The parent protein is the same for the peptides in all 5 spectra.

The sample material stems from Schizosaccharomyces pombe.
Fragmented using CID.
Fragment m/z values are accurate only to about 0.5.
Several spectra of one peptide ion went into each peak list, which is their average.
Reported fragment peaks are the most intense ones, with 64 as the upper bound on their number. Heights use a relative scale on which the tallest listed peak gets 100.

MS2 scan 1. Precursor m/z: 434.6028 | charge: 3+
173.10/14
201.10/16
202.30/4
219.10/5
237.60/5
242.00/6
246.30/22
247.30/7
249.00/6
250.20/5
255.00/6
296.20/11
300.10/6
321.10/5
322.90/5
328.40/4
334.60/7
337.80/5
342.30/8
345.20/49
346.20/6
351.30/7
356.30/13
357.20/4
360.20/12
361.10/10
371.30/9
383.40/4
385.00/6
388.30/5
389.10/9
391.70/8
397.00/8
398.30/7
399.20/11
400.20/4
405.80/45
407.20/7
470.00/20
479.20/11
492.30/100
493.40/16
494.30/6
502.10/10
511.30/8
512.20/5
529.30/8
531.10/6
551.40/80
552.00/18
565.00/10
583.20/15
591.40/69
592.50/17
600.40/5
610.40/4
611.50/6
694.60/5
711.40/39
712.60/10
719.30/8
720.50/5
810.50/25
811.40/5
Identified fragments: 345.20 -> y3 +VAR | 492.30 -> y4 +F | 591.40 -> y5 +V | 296.20 -> y5^2 | 719.30 -> y6 +Q | 360.20 -> y6^2 | 502.10 -> y9^2 +GLL | 551.40 -> y10^2 +V | 201.10 -> b2 +SL | 300.10 -> b3 +V | 711.40 -> b7 | 356.30 -> b7^2 | 810.50 -> b8 +V | 405.80 -> b8^2 | 479.20 -> b9^2 +F | 529.30 -> b10^2 +V | 173.10 -> a2 or y3^2 | 493.40 -> y4 M+1 | 592.50 -> y5 M+1 | 712.60 -> b7 M+1 | 811.40 -> b8 M+1
Shortlist:
#1 SLVGLLQVFVAR (very high, 99%)

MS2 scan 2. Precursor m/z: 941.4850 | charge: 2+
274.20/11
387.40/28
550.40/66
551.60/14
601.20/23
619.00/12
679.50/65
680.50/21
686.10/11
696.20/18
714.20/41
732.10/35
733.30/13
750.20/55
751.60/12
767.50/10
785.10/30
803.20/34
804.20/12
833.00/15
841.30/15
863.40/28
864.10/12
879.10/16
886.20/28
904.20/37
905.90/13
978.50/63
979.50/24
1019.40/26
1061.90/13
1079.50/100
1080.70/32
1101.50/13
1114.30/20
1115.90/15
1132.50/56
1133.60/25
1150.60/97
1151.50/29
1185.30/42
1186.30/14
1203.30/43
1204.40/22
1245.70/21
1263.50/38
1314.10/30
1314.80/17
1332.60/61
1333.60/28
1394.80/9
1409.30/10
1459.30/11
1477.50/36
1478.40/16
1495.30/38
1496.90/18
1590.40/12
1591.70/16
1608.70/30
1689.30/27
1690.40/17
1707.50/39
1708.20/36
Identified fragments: 274.20 -> y2 +VR | 387.40 -> y3 +L | 550.40 -> y4 +Y | 679.50 -> y5 +E | 750.20 -> y6 +A | 863.40 -> y7 +L | 978.50 -> y8 +D | 1079.50 -> y9 +T | 1150.60 -> y10 +A | 1263.50 -> y11 +L | 1394.80 -> y12 +M | 841.30 -> y15^2 +TAD | 619.00 -> b6 | 732.10 -> b7 +L | 803.20 -> b8 +A | 904.20 -> b9 +T | 1019.40 -> b10 +D | 1132.50 -> b11 +L | 1203.30 -> b12 +A | 1332.60 -> b13 +E | 1608.70 -> b15 +YL | 1245.70 -> y11-H2O | 601.20 -> b6-H2O | 714.20 -> b7-H2O | 551.60 -> y4 M+1 | 680.50 -> y5 M+1 | 804.20 -> b8 M+1 | 979.50 -> y8 M+1 | 1080.70 -> y9 M+1 | 1133.60 -> b11 M+1 | 1151.50 -> y10 M+1 | 1204.40 -> b12 M+1 | 1333.60 -> b13 M+1
Shortlist:
#1 SLTADMLATDLAEYLVR (very high, 99%)

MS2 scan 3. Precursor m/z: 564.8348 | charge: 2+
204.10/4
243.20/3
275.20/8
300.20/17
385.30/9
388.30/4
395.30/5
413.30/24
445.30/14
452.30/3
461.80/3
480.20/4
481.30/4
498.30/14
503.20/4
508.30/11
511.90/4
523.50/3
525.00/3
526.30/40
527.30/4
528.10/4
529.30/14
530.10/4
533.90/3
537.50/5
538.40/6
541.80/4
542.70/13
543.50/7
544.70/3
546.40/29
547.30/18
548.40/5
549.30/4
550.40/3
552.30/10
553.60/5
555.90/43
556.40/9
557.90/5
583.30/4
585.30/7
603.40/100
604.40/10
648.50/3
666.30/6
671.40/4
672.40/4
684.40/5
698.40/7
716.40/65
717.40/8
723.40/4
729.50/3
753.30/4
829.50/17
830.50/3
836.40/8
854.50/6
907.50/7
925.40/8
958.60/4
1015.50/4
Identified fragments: 204.10 -> y2 +GK | 275.20 -> y3 +A | 388.30 -> y4 +I | 445.30 -> y5 +G | 546.40 -> y6 +T | 603.40 -> y7 +G | 716.40 -> y8 +I | 829.50 -> y9 +I | 958.60 -> y10 +E | 300.20 -> b3 +LGE | 413.30 -> b4 +I | 526.30 -> b5 +I | 583.30 -> b6 +G | 684.40 -> b7 +T | 854.50 -> b9 +GI | 529.30 -> y6-NH3 | 585.30 -> y7-H2O | 698.40 -> y8-H2O | 395.30 -> b4-H2O | 508.30 -> b5-H2O | 723.40 -> b8-H2O | 907.50 -> b10-H2O | 385.30 -> a4 | 498.30 -> a5 | 555.90 -> parent-H2O^2 | 527.30 -> b5 M+1 | 604.40 -> y7 M+1 | 717.40 -> y8 M+1 | 830.50 -> y9 M+1
Shortlist:
#1 LGEIIGTGIAGK (very high, 99%)

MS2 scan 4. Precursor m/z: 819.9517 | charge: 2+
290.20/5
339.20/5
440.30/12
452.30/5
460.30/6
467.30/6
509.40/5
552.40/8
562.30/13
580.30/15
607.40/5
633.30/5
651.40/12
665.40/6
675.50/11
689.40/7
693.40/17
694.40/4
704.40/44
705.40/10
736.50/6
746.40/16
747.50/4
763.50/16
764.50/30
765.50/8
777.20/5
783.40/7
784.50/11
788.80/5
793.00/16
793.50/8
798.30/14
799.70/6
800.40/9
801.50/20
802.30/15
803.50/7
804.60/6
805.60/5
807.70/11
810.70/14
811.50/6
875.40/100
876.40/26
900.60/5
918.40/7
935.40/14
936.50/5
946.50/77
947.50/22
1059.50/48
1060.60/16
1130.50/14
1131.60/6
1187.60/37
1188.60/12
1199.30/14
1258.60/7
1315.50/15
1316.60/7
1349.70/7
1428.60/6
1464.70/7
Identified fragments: 290.20 -> y2 +DR | 460.30 -> y4 +AV | 607.40 -> y5 +F | 704.40 -> y6 +P | 875.40 -> y8 +GN | 946.50 -> y9 +A | 1059.50 -> y10 +L | 1130.50 -> y11 +A | 1187.60 -> y12 +G | 1258.60 -> y13 +A | 1315.50 -> y14 +G | 1428.60 -> y15 +L | 763.50 -> y16^2 +P | 452.30 -> b5 | 509.40 -> b6 +G | 580.30 -> b7 +A | 693.40 -> b8 +L | 764.50 -> b9 +A | 935.40 -> b11 +GN | 1349.70 -> b15 | 1464.70 -> b16 +D | 800.40 -> y7-H2O | 801.50 -> y7-NH3 | 562.30 -> b7-H2O | 675.50 -> b8-H2O | 746.40 -> b9-H2O | 918.40 -> b11-NH3 | 552.40 -> a7 | 665.40 -> a8 | 736.50 -> a9 | 793.50 -> a10 | 810.70 -> parent-H2O^2 | 694.40 -> b8 M+1 | 705.40 -> y6 M+1 | 747.50 -> b9-H2O M+1 | 765.50 -> b9 M+1 | 876.40 -> y8 M+1 | 936.50 -> b11 M+1 | 947.50 -> y9 M+1 | 1060.60 -> y10 M+1 | 1131.60 -> y11 M+1 | 1188.60 -> y12 M+1 | 1316.60 -> y14 M+1
Shortlist:
#1 LPLGAGALAGNPFAVDR (very high, 99%)

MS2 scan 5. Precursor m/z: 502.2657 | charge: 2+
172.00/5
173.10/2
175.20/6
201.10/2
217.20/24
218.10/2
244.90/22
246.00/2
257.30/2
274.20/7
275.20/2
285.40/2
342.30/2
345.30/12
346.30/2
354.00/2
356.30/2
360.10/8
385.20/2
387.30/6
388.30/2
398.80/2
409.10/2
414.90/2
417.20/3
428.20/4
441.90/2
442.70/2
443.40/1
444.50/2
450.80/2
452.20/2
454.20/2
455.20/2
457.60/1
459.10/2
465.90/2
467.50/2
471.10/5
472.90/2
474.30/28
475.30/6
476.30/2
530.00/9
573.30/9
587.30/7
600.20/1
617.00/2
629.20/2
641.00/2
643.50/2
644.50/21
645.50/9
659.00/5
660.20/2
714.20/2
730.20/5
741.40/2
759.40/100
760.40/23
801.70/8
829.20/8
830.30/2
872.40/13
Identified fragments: 175.20 -> y1 +R | 274.20 -> y2 +V | 345.30 -> y3 +A | 474.30 -> y4 +E | 587.30 -> y5 +L | 644.50 -> y6 +G | 759.40 -> y7 +D | 872.40 -> y8 +L | 244.90 -> b2 +ML | 360.10 -> b3 +D | 417.20 -> b4 +G | 530.00 -> b5 +L | 730.20 -> b7 +EA | 829.20 -> b8 +V | 741.40 -> y7-H2O | 342.30 -> b3-H2O | 217.20 -> a2 | 475.30 -> y4 M+1 | 645.50 -> y6 M+1 | 760.40 -> y7 M+1 | 830.30 -> b8 M+1
Shortlist:
#1 MLDGLEAVR (very high, 99%)

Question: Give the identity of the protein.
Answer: Probable argininosuccinate lyase (argx, P50514).

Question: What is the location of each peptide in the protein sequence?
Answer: MLDGLEAVR (62-70), LGEIIGTGIAGK (95-106), SLVGLLQVFVAR (135-146), LPLGAGALAGNPFAVDR (197-213), SLTADMLATDLAEYLVR (363-379).

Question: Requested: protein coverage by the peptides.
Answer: The sequence coverage is 67 of 460 residues, equal to 15%.